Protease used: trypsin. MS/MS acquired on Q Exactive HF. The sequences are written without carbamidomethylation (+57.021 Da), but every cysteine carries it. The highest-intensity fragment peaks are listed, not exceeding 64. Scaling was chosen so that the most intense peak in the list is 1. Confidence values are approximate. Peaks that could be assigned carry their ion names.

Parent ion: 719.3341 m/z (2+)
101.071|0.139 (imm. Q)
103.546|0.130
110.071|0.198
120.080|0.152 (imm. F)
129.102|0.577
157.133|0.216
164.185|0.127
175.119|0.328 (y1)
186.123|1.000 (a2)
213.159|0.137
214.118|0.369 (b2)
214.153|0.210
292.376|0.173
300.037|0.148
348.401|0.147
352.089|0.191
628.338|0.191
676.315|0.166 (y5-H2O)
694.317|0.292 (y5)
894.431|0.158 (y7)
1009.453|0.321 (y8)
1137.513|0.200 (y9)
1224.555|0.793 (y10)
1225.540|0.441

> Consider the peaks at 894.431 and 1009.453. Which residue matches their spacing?
They sit 115.022 apart, and that matches aspartate (D) (residue mass 115.027).

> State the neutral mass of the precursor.
A neutral mass of 1436.654 Da follows from (m/z − 1.00728) × 2.

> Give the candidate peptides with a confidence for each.
1) NVSQDSIEQFDR (almost certain)

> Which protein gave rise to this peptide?
Acetoin utilization protein AcuA (BATR1942_12655, A0ABM5M094), residues 190 to 201.

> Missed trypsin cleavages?
Count: 0.

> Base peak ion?
m/z 186.123 is a2: the first 2 residues (NV), charge 1+, minus CO.

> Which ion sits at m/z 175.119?
The ion at m/z 175.119 is y1, corresponding to the last residue (R), charge 1+.